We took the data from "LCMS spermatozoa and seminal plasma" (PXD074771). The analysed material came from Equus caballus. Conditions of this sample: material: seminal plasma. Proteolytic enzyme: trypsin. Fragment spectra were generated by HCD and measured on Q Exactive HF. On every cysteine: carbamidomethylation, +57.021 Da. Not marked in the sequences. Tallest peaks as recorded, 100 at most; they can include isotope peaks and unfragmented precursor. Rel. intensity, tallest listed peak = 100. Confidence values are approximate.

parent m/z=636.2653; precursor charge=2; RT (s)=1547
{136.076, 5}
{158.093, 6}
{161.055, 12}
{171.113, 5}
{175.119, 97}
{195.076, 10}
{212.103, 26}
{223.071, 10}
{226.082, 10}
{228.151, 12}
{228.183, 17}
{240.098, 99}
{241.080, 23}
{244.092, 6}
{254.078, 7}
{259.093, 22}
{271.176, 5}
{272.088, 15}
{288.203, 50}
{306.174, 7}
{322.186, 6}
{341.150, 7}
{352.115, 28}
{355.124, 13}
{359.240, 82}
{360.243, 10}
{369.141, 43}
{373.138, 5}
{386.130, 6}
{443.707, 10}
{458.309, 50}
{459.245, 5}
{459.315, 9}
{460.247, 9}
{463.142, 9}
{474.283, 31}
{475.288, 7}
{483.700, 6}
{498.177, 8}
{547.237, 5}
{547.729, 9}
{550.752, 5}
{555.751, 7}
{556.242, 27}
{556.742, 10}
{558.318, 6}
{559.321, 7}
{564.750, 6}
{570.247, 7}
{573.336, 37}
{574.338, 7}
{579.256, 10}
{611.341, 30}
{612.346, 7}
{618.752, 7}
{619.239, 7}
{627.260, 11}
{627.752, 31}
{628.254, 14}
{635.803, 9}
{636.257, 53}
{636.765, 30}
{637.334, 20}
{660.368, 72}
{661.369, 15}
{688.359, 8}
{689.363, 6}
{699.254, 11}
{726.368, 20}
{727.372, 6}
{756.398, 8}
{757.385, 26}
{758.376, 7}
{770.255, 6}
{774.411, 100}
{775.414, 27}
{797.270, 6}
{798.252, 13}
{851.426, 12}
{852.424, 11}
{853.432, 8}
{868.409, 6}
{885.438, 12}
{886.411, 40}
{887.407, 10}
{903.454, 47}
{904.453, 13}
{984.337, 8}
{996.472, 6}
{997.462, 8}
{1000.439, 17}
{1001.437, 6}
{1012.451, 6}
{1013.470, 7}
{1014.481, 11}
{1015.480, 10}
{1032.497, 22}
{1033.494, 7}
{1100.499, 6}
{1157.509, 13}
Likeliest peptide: (+27.99)-DQNCDHWIR, 0.90
Molecular formula: C52H74N18O18S
Calculated mass: 1270.5149 Da
Precursor mass error: +0.9 ppm
Matched intensity: 26%
Bond coverage: 8 of 8
Source protein: Lipocalin 2 (LCN2, A0A9L0SLH9)
Position in protein: 201-209
Taxon: Equus caballus
Measured neutral mass: 1270.516 Da
Order not shown by the fragments: none
Annotation: y1-NH3 158.093, y1 175.119, a2 244.092, b2-H2O 254.078, y2-NH3 271.176, b2 272.088, y2 288.203, y4 2+ 306.174, b3 386.130, y6 2+ 443.707, y3 474.283, y3 13C 475.288, y8-H2O 2+ 555.751, y8-NH3 2+ 556.242, y8-NH3 2+ 13C 556.742, y8 2+ 564.750, y4 611.341, y4 13C 612.346, parent-H2O 2+ 627.260, parent-NH3 2+ 627.752, parent-NH3 2+ 13C 628.254, y5 726.368, y5 13C 727.372, a6 770.255, b6 798.252, b7 984.337, y7 1000.439, y7 13C 1001.437